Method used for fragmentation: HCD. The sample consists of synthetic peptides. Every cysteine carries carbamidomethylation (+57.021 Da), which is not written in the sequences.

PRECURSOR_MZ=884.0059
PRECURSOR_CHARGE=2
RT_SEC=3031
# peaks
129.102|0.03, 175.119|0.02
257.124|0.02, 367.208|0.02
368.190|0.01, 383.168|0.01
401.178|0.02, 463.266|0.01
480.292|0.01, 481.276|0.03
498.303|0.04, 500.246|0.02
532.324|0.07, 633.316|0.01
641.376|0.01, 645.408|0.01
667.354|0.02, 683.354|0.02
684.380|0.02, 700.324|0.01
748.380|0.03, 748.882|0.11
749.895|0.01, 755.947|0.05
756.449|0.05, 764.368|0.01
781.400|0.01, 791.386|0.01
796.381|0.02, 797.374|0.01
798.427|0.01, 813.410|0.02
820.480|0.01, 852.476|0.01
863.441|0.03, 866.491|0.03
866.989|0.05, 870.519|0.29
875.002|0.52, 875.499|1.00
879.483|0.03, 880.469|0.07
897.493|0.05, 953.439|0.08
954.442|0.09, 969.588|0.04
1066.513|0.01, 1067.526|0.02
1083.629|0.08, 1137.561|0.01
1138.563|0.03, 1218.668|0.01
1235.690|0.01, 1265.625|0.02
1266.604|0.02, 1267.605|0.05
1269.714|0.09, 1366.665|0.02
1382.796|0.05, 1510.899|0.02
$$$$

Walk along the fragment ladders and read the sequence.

The precursor ion at m/z 884.0059 carries charge 2+, so its neutral mass is 1765.997 Da.

y ladder (C-terminus first), start = water + proton (19.018):
y1 175.119: +156.101 = R
y? 532.324: +357.205 = residues not identified by this step
y? 645.408: +113.084 = L/I
y? 870.519: +225.111 = a gap that may be P + Q (this step gives no order)
y? 969.588: +99.069 = V
y? 1083.629: +114.041 = N
y? 1269.714: +186.085 = W
y? 1382.796: +113.082 = L/I
y? 1510.899: +128.103 = K
Gap from the last y ion to MH+: 256.11 = possibly Q + Q

Start at 1.007 (a proton) and follow the b series from the N-terminus:
b2 257.124: +256.117 = possibly Q + Q
b4 498.303: +241.179 = a gap that may be K + L/I (this step gives no order)
b5 684.380: +186.077 = W
b6 798.427: +114.047 = N
b7 897.493: +99.066 = V
b? 1235.690: +338.197 = residues not identified by this step

Together the steps give {256.117}KLWNV{225.111}L{357.205}R, with each open stretch written as its mass. Read L as L or I.

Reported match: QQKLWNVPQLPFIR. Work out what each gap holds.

256.117 = QQ (calculated 256.117)
225.111 = PQ (calculated 225.111)
357.205 = PFI (calculated 357.205)
Whole peptide: calculated 1765.999 Da, measured 1765.997.

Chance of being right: 0.99
Marked peaks:
ion	m/z
y1	175.119
b2	257.124
b3-H2O	367.208
b3-NH3	368.190
b4-H2O	480.292
b4-NH3	481.276
b4	498.303
y4	532.324
y5	645.408
b5-NH3	667.354
b5	684.380
y12²⁺	755.947
y12²⁺+i	756.449
b6-NH3	781.400
b6	798.427
y7	870.519
prec-H2O²⁺	875.002
prec-NH3²⁺	875.499
b7-H2O	879.483
b7-NH3	880.469
b7	897.493
y8	969.588
y9	1083.629
b10-NH3	1218.668
b10	1235.690
y10	1269.714
y11	1382.796
y12	1510.899